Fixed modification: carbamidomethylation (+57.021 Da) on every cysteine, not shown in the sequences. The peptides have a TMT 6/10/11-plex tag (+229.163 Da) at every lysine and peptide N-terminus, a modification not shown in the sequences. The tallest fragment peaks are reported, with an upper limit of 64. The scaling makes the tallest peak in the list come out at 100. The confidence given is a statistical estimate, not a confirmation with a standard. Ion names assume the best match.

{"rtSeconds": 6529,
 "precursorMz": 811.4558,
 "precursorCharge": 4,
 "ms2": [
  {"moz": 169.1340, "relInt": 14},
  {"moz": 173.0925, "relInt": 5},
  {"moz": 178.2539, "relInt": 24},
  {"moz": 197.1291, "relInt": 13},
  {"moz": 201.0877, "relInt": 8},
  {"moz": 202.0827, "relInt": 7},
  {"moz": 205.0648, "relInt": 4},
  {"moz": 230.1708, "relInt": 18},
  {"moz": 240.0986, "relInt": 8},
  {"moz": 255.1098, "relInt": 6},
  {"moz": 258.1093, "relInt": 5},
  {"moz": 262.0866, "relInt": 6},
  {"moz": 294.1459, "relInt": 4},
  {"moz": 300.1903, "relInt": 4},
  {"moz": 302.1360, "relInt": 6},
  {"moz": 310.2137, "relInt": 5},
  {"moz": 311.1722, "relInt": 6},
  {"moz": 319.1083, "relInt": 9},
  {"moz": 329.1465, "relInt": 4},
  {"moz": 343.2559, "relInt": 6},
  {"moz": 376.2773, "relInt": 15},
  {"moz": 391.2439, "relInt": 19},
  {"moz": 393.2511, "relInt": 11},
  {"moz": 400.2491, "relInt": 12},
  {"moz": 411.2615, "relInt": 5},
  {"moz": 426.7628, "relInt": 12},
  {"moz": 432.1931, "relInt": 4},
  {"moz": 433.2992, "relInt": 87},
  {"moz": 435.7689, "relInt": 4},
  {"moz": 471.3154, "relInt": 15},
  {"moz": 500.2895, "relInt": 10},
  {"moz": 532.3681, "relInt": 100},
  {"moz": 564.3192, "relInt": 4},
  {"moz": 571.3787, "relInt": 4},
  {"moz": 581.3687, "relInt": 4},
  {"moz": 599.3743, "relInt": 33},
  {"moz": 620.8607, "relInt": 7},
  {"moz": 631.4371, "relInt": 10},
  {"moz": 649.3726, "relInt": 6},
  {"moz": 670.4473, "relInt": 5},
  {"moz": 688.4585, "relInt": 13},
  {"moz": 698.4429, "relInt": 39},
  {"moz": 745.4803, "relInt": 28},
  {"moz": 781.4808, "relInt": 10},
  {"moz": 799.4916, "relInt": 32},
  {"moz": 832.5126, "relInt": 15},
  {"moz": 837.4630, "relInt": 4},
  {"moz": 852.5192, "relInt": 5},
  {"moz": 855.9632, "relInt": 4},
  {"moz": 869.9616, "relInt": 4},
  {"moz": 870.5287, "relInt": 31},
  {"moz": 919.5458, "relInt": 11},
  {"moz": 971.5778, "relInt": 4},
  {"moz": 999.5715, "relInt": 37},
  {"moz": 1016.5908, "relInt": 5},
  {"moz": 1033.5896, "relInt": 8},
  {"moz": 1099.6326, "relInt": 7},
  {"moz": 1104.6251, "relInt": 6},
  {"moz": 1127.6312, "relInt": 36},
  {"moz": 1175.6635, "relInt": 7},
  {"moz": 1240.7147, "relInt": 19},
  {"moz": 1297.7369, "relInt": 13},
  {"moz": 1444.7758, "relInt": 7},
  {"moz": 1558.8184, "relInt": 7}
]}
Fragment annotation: internal PV-28 169.1340 | internal TA 173.0925 | internal PV 197.1291 | internal AE 201.0877 | internal NS 202.0827 | internal GM[Oxidation] 205.0648 | intact tag 230.1708 | internal EQ-18 240.0986 | internal EQ 258.1093 | internal M[Oxidation]N 262.0866 | internal TAE 302.1360 | internal PVL 310.2137 | internal NPV 311.1722 | internal GM[Oxidation]N 319.1083 | internal AEQ 329.1465 | b1 343.2559 | y1 376.2773 | internal PVLT 411.2615 | internal LGM[Oxidation]N 432.1931 | y2 433.2992 | b2 471.3154 | y3 532.3681 | a3 571.3787 | b3-18 581.3687 | b3 599.3743 | y4 631.4371 | a4 670.4473 | y5 688.4585 | b4 698.4429 | y6 745.4803 | b5-18 781.4808 | b5 799.4916 | y7 832.5126 | b6-18 852.5192 | b6 870.5287 | y8 919.5458 | a7 971.5778 | b7 999.5715 | y9 1033.5896 | a8 1099.6326 | y10 1104.6251 | b8 1127.6312 | y11 1175.6635 | b9 1240.7147 | b10 1297.7369 | b11 1444.7758 | b12 1558.8184
Candidate: LQQVTAEQLGM[Oxidation]NPVLTVAANSSGGVVGK
Confidence in the match: confident
Modifications: oxidation on M11; Molecular formula: C134[13C]8H242N36[15N]2O45S; Backbone bonds with an ion: 23 of 27; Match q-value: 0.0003; Organism: Desulfitobacterium hafniense; Stretches of unproven order: P13-V17

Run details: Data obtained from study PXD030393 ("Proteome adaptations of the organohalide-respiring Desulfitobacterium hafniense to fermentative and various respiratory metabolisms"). Sample origin: Desulfitobacterium hafniense DCB-2. Recorded for this sample: strain: DCB-2; material: cells; extract: OFF-Gel peptide fraction; fraction: 05. Proteolysis: trypsin. The instrument in this experiment was Orbitrap Fusion Lumos; ions were fragmented by HCD.